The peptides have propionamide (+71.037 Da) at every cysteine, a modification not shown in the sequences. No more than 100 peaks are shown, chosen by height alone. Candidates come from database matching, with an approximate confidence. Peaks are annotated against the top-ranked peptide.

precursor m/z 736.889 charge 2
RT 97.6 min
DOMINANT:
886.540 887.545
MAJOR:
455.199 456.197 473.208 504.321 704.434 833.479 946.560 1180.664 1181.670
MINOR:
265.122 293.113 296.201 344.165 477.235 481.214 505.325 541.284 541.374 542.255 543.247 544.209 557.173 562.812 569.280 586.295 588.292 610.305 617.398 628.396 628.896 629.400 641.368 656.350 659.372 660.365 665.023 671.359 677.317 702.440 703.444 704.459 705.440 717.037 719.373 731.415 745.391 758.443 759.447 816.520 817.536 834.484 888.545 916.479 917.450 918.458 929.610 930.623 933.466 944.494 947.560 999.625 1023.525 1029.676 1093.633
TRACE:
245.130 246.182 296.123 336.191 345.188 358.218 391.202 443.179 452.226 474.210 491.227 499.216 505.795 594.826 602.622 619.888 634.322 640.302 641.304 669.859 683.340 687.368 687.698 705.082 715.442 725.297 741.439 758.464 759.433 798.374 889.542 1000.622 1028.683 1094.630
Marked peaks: {"504.321": "y4", "617.398": "y5 +L", "704.434": "y6 +S", "833.479": "y7 +E", "946.560": "y8 +I", "1093.633": "y9 +F", "1180.664": "y10 +S", "293.113": "b2 +YE", "640.302": "b5 +SFI", "265.122": "a2", "477.235": "ESFI internal", "505.325": "y4+i", "705.440": "y6+i", "834.484": "y7+i", "947.560": "y8+i", "1094.630": "y9+i", "1181.670": "y10+i"}
Sequence: YESFIESLPFLK
Match probability: 99%
Mods: none; Formula: C72H105N13O20; Explained intensity: 27%; Bond coverage: 7 of 11; From protein: cAMP-dependent protein kinase type II-beta regulatory subunit (PRKAR2B, P31323); Protein's organism: Homo sapiens; Precursor neutral mass: 1471.763 Da

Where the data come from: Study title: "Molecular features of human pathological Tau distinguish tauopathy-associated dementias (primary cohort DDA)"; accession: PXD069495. The biological material was derived from Homo sapiens. The proteins underwent trypsin digestion. Acquisition instrument: timsTOF Pro.